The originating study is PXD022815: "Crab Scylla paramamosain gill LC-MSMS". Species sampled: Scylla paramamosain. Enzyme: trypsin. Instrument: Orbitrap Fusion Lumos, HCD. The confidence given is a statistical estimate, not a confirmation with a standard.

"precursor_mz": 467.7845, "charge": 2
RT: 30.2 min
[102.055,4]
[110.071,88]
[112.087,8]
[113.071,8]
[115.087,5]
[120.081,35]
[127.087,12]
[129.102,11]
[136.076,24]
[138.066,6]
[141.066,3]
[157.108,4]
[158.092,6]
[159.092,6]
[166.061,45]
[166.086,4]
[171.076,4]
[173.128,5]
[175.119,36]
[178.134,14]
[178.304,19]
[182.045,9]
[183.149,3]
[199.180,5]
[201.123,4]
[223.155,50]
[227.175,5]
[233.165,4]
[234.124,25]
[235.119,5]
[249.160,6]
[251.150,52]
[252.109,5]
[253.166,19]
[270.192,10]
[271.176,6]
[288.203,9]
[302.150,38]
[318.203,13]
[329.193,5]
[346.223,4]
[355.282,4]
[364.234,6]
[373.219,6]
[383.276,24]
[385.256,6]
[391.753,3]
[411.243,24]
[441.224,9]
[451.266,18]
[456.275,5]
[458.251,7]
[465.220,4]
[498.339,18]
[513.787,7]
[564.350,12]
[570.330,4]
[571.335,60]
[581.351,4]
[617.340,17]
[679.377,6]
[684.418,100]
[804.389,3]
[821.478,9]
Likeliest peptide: IHILRPW (98%)
Modifications: none
Monoisotopic mass: 933.5549 Da
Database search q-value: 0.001
Protein: Basement membrane-specific heparan sulfate proteoglycan core protein-like (O3P69_003489, A0AAW0UHW4)
Position in protein: 94-100
Taxon: Scylla paramamosain
Neutral mass: 933.554 Da
Peptide ends: one end was not made by the enzyme
Residues the ladder does not order: P6-W7
Peak labels:
302.150 → y2
458.251 → y3
571.335 → y4
684.418 → y5
821.478 → y6
411.243 → y6^2
251.150 → b2
364.234 → b3
441.224 → y3-NH3
346.223 → b3-H2O
223.155 → a2
199.180 → int IL-CO
227.175 → int IL
270.192 → int LR
383.276 → int ILR
110.071 → H immonium
112.087 → R-NH3 immonium
159.092 → W immonium